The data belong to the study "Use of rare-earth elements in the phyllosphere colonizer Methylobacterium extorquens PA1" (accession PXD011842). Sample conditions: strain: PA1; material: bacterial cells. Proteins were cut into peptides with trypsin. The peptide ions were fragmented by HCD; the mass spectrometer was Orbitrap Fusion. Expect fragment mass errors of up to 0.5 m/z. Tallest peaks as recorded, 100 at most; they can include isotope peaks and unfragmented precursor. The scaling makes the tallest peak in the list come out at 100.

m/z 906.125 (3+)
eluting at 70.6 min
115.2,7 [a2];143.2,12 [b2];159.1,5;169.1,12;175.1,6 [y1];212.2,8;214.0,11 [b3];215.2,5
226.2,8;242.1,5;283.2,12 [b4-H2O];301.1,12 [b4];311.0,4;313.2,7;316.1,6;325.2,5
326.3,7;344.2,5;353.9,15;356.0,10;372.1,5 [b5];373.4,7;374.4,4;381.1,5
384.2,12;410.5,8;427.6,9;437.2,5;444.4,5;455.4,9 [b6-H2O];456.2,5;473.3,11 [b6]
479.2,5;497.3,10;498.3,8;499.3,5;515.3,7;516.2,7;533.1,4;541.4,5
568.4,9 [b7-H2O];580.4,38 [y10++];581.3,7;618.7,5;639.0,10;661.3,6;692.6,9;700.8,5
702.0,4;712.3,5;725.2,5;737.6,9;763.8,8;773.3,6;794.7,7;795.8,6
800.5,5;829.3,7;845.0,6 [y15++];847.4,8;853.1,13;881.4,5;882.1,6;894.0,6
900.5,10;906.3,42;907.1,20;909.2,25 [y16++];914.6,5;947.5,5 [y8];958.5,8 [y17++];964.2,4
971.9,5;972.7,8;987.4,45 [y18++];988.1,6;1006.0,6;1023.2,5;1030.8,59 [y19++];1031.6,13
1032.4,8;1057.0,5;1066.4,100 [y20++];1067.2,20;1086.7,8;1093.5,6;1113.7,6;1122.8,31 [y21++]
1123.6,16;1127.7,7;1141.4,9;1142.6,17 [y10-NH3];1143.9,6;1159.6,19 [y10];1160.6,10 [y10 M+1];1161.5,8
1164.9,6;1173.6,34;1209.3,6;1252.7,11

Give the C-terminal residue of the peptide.
Arginine, R.

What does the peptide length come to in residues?
Its length is 27 residues.

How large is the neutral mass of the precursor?
It comes to 2715.353 Da, via (m/z − 1.00728) × 3.

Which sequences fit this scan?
{"AAASATLASGVQTLTVDPDEAGMRIDR": "99%"}

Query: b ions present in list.
b2, b3, b4, b5 and b6.

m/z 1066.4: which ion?
m/z: 1066.4 | Ion: y20++ | Description: the last 20 residues (ASGVQTLTVDPDEAGMRIDR), charge 2+